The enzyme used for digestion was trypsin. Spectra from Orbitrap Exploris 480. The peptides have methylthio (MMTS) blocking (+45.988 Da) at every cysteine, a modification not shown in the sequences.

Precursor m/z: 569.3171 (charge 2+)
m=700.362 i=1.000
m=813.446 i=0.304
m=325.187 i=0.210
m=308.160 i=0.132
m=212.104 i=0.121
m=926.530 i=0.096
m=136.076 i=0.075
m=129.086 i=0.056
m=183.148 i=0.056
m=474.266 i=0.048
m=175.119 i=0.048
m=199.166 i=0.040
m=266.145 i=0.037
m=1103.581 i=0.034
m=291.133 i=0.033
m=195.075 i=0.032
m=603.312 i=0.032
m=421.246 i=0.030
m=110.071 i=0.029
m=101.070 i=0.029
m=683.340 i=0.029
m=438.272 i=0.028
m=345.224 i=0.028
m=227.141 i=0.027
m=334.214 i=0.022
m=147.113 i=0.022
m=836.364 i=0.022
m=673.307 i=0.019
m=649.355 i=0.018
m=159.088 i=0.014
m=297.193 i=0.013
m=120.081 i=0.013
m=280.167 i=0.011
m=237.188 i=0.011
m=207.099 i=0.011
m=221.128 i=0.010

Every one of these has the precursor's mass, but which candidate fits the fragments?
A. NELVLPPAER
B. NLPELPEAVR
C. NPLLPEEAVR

Answer C: NPLLPEEAVR. Matches (b and y ions) = 1 for A, 5 for B and 10 for C.

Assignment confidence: confident
Assignments: 175.119: y1, 345.224: y3, 474.266: y4, 603.312: y5, 700.362: y6, 813.446: y7, 926.530: y8, 212.104: b2, 325.187: b3, 438.272: b4, 683.340: y6-NH3, 195.075: b2-NH3, 308.160: b3-NH3, 421.246: b4-NH3, 297.193: a3